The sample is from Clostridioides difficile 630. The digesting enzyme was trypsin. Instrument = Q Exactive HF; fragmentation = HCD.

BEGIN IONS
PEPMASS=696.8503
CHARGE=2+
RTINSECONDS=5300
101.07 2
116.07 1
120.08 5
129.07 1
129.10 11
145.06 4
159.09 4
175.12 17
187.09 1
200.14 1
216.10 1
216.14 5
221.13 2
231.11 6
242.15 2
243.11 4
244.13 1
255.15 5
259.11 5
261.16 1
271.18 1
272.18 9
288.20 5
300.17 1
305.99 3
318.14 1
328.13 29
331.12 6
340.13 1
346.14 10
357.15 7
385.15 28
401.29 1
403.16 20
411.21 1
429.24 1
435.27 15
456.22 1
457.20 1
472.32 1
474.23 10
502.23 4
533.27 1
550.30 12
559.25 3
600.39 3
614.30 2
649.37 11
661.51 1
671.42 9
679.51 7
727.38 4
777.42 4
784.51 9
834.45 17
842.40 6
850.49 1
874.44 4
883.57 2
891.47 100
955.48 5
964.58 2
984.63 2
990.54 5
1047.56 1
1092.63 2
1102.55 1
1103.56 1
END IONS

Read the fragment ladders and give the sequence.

The neutral mass is 1391.686 Da for the 2+ precursor at m/z 696.8503.

y fragments, read from the C-terminus, starting with one water and one proton (19.018):
y1 175.12: +156.10 = R
y2 288.20: +113.08 = L/I
y3 435.27: +147.07 = F
y4 550.30: +115.03 = D
y5 649.37: +99.07 = V
y6 777.42: +128.05 = Q
y7 834.45: +57.03 = G
y8 891.47: +57.02 = G
y9 990.54: +99.07 = V
y10 1047.56: +57.02 = G
Gap from the last y ion to MH+: 345.13 = an unresolved gap

b fragments, read from the N-terminus, starting with one proton (1.007):
b2 259.11: +258.10 = perhaps E + E
b3 346.14: +87.03 = S
b4 403.16: +57.02 = G
b5 502.23: +99.07 = V
b6 559.25: +57.02 = G

That gives [258.10]SGVGGQVDFLR; these steps do not settle the rest. Any L could be I.

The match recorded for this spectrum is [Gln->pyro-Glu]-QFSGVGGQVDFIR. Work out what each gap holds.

258.10: [Gln->pyro-Glu]-QF, 258.100 by calculation
Whole peptide: calculated 1391.683 Da, measured 1391.686.

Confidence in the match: very high
Identified fragments: immonium Q at 101.07, immonium F at 120.08, int(SG) at 145.06, y1 at 175.12, a2 at 231.11, int(GGQ) at 243.11, int(SGV) at 244.13, b2 at 259.11, y2-NH3 at 271.18, y2 at 288.20, a3 at 318.14, b3-H2O at 328.13, b3 at 346.14, b4-H2O at 385.15, b4 at 403.16, y3 at 435.27, a5 at 474.23, b5 at 502.23, y4-NH3 at 533.27, y4 at 550.30, b6 at 559.25, y5 at 649.37, y6 at 777.42, y7 at 834.45, y8-NH3 at 874.44, y8 at 891.47, y9 at 990.54, y10 at 1047.56